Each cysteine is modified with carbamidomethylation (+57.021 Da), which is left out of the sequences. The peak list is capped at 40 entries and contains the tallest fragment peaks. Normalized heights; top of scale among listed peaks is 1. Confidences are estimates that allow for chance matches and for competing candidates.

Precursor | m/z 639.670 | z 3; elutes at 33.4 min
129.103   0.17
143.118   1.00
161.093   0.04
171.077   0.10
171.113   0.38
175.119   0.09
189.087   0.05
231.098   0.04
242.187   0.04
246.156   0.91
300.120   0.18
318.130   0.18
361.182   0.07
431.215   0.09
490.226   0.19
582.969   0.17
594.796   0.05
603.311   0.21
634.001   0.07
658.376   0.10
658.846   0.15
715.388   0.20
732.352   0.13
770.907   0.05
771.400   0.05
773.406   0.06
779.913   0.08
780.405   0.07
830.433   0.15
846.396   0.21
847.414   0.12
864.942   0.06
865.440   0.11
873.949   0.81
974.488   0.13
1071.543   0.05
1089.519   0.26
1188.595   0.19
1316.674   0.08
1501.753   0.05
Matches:
- AVSTEIKVDKNEIEDAR, 0.99
Mods: none
Chemical formula: C80H137N23O31
Theoretical neutral mass: 1915.9851 Da
Bond coverage: 15 of 16
Observed mass: 1915.988 Da
Stretches of unproven order: A1-V2
Peak annotations: a2 143.118; int. ST-CO 161.093; int. ST-H2O 171.077; b2 171.113; y1 175.119; int. ST 189.087; int. TE 231.098; int. IK 242.187; y2 246.156; int. STE-H2O 300.120; int. STE 318.130; y3 361.182; int. STEI 431.215; y4 490.226; y15+++ 582.969; y10++ 594.796; y5 603.311; y11++ 658.846; y12++ 715.388; y6 732.352; y13-H2O++ 770.907; y13-NH3++ 771.400; y13++ 779.913; y14++ 830.433; y7 846.396; y15-H2O++ 864.942; y15-NH3++ 865.440; y15++ 873.949; y8 974.488; y9 1089.519; y10 1188.595; y11 1316.674

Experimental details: Organism(s): Homo sapiens. Which fragmentation method? HCD.